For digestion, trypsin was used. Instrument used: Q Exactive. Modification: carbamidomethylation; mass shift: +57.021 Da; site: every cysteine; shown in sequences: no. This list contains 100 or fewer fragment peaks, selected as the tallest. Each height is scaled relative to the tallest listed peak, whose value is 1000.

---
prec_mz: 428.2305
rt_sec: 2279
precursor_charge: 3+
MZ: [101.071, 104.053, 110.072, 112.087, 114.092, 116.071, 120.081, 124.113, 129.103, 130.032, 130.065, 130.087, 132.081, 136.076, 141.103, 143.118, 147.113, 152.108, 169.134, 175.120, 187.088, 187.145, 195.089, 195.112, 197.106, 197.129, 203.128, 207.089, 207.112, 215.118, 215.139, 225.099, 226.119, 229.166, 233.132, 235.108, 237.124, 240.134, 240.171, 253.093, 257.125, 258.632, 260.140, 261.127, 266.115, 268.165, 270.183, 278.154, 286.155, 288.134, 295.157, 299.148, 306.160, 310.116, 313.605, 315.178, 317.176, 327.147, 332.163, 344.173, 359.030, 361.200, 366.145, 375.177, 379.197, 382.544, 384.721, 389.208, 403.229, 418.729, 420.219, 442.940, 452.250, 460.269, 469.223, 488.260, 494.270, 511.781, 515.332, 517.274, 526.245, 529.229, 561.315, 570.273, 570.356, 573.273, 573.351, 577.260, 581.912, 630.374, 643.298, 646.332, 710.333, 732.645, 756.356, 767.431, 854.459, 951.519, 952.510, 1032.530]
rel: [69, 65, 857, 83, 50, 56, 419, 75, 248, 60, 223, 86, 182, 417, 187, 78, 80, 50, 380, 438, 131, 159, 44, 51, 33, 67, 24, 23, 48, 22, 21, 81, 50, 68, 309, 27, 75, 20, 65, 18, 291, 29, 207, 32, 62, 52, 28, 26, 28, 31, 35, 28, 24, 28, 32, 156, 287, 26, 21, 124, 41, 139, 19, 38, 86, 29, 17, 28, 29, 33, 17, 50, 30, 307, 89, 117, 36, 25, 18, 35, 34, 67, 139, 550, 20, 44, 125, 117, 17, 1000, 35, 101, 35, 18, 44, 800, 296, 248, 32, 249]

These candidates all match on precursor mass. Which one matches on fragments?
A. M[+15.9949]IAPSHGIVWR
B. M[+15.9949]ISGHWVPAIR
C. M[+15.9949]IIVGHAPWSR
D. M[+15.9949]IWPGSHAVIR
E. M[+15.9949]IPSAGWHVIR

Chosen: A (M[+15.9949]IAPSHGIVWR).

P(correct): 0.99
Fragment assignments:
ion	m/z
y1	175.120
y2	361.200
y3	460.269
y4	573.351
y5	630.374
y6	767.431
y7	854.459
y8	951.519
y9 2+	511.781
b2	261.127
b3	332.163
b7	710.333
y2-NH3	344.173
y7-H2O 2+	418.729
b2-CH4SO	197.129
b3-CH4SO	268.165
b5-CH4SO	452.250
b7-CH4SO	646.332
a2	233.132
internal GIV	270.183
immonium M	104.053
immonium H	110.072
immonium R-NH3	112.087